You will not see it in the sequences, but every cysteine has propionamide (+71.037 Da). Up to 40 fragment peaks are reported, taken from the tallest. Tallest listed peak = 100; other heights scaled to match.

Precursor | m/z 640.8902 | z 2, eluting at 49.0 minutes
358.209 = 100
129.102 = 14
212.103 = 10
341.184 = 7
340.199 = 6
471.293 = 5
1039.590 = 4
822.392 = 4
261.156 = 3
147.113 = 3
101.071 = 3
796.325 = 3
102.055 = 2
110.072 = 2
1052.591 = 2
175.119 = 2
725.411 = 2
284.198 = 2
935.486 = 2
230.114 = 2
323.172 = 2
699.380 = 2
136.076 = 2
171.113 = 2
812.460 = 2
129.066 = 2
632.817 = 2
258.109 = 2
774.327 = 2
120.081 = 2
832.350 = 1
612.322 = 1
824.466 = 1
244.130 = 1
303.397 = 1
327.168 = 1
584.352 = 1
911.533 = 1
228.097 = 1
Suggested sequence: LKGAVLAAVSSHK
Probability correct: 0.90
Elemental formula: C57H101N17O16; Calculated mass: 1279.7612 Da; Share of listed intensity explained: 18%; Backbone bonds with an ion: 6 of 12; Protein match: Peripheral plasma membrane protein CASK (CASK, O14936); Taxon: Homo sapiens
Assignments: imm(H) (110.07); y1-H2O+ (129.10); y1+ (147.11); y7-H2O++ (341.18); y12++ (584.35); y7+ (699.38); y8+ (812.46); y9+ (911.53); y11+ (1039.59)

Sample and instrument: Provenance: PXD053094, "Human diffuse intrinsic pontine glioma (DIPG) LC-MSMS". The sample was taken from Homo sapiens. Protease used: trypsin. Acquisition: HCD on Q Exactive HF.